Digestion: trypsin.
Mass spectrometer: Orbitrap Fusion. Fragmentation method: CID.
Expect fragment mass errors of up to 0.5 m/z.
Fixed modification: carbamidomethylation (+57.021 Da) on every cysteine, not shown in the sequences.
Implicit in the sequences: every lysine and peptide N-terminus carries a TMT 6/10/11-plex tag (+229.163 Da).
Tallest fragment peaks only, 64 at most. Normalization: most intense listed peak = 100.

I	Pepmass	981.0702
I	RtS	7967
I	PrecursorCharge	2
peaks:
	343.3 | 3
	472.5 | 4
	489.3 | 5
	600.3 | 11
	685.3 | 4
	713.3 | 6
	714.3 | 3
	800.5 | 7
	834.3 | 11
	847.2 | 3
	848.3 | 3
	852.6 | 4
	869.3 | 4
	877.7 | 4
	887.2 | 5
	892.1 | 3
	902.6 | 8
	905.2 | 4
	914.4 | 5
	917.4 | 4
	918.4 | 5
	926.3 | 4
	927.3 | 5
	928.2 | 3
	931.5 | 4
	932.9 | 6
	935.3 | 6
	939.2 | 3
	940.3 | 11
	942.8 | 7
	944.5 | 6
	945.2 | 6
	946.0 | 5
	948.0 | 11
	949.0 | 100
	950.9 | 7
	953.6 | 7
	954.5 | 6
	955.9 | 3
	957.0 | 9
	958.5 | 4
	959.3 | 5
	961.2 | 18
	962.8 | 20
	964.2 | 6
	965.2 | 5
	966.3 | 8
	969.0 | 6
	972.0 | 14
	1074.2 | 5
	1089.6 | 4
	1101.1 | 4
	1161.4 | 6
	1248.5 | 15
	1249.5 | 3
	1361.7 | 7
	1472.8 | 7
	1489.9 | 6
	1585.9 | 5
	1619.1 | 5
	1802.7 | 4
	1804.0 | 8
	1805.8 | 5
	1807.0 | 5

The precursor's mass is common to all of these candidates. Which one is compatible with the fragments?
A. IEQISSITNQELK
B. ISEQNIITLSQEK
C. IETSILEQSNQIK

Option A. Per candidate, the matched b and y ions number 17 for A, 4 for B and 7 for C.

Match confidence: 99%
Matched peaks: 343.3 -> b1, 489.3 -> y2, 600.3 -> b3, 685.3 -> a4, 713.3 -> b4, 714.3 -> b4 iso1, 800.5 -> b5, 869.3 -> b6-18, 944.5 -> y6-17, 961.2 -> y6, 972.0 -> precursor-18^2, 1248.5 -> y9, 1249.5 -> y9 iso1, 1361.7 -> y10, 1489.9 -> y11, 1585.9 -> b12